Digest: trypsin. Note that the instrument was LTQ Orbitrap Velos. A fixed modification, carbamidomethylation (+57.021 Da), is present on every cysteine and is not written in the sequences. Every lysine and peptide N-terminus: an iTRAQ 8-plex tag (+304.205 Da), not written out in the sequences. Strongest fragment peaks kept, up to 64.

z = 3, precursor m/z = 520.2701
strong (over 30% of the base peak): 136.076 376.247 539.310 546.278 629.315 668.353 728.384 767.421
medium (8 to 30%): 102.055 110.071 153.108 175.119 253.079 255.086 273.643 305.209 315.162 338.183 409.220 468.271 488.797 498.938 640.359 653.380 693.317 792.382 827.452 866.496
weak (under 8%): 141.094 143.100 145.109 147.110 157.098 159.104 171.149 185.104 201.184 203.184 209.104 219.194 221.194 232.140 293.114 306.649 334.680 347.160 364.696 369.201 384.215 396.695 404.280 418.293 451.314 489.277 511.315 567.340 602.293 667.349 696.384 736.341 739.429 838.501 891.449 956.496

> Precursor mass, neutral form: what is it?
Neutral mass = 3 × (m/z − 1.00728) = 1557.788 Da.

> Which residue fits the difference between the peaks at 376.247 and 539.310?
Gap: 163.063 | Match: tyrosine (Y) | Residue mass: 163.063

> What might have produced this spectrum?
AYEVVM(+15.99)HAYR (secure)

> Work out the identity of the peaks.
Imm-E 102.055, Imm-H 110.071, Imm-Y 136.076, y1 175.119, internal-HA 209.104, y4^2+ 273.643, internal-YE 293.114, y5-CH4SO^2+ 315.162, y2 338.183, y5^2+ 347.160, y6-CH4SO^2+ 364.696, b1 376.247, y6^2+ 396.695, y3 409.220, precursor-CH4SO^3+ 498.938, a2 511.315, b2 539.310, y4 546.278, y5-CH4SO 629.315, a3 640.359, b3 668.353, y5 693.317, y6-CH4SO 728.384, a4 739.429, b4 767.421, y6 792.382, y7-CH4SO 827.452, a5 838.501, b5 866.496, y7 891.449, y8-CH4SO 956.496

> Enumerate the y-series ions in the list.
y1, y2, y3, y4, y5, y6 and y7.